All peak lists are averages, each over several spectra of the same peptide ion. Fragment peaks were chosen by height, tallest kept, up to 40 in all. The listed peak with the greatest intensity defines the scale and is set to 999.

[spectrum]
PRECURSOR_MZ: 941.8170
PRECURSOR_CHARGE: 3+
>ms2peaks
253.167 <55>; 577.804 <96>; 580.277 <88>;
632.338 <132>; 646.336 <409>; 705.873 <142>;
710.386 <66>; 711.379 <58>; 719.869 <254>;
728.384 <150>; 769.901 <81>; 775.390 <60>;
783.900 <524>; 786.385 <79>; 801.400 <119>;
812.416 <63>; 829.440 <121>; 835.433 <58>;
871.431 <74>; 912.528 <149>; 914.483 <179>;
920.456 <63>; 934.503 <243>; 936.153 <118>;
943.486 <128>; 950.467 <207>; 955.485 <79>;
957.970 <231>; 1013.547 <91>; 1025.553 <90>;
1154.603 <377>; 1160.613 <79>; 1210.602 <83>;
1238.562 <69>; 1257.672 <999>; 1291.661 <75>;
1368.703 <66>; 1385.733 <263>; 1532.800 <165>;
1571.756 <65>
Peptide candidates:
1) LRHYTGTPVEHFQPFVLFTNYTR, probability 99%
Modifications: none
Molecular formula: C133H191N35O34
Share of listed intensity explained: 72%
Taxon: Escherichia coli
Stretches of unproven order: L1-G6, P8-V9, F18-R23
Fragment assignments: {"b2-NH3": 253.167, "b10++": 577.804, "b11++": 646.336, "b6-H2O": 710.386, "b6-H2O iso1": 711.379, "b12++": 719.869, "b6": 728.384, "b13-NH3++": 775.390, "b13++": 783.900, "y6": 801.400, "b7-NH3": 812.416, "b7": 829.440, "y13++": 835.433, "y7": 914.483, "precursor-NH3+++": 936.153, "b16++": 955.485, "y8": 1013.547, "b9": 1025.553, "b10": 1154.603, "y9": 1160.613, "y10": 1257.672, "b11": 1291.661, "y11-NH3": 1368.703, "y11": 1385.733, "y12": 1532.800}

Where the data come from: Species: Escherichia coli. Fragmentation method: HCD.